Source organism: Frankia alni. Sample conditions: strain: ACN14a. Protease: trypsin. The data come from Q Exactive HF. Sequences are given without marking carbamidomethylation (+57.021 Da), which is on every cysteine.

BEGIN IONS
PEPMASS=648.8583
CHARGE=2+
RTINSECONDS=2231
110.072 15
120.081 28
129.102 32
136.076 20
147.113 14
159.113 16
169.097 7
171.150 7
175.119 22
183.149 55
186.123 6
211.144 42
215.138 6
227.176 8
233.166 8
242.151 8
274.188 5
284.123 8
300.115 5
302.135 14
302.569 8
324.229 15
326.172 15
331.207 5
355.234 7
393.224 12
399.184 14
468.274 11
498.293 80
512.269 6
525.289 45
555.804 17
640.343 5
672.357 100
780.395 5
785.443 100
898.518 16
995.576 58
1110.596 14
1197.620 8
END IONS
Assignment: VSDPIIFGHGVR
Posterior probability: 99%
Modifications: none; Calculated mass: 1295.6986 Da; Precursor mass error: +2.6 ppm; Bond coverage: 11 of 11; Organism: Frankia alni; Measured neutral mass: 1295.702 Da; Stretches of unproven order: none
Labelled peaks:
- immonium H, 110.072
- immonium F, 120.081
- a2, 159.113
- b2-H2O, 169.097
- y1, 175.119
- int. PI-CO, 183.149
- int. PI, 211.144
- int. II, 227.176
- y2, 274.188
- b3-H2O, 284.123
- b3, 302.135
- int. PII, 324.229
- int. DPI, 326.172
- y3, 331.207
- y7 2+, 393.224
- b4, 399.184
- y4, 468.274
- y9 2+, 498.293
- b5, 512.269
- y5, 525.289
- y10 2+, 555.804
- p-NH3 2+, 640.343
- y6, 672.357
- y7, 785.443
- y8, 898.518
- y9, 995.576
- y10, 1110.596
- y11, 1197.620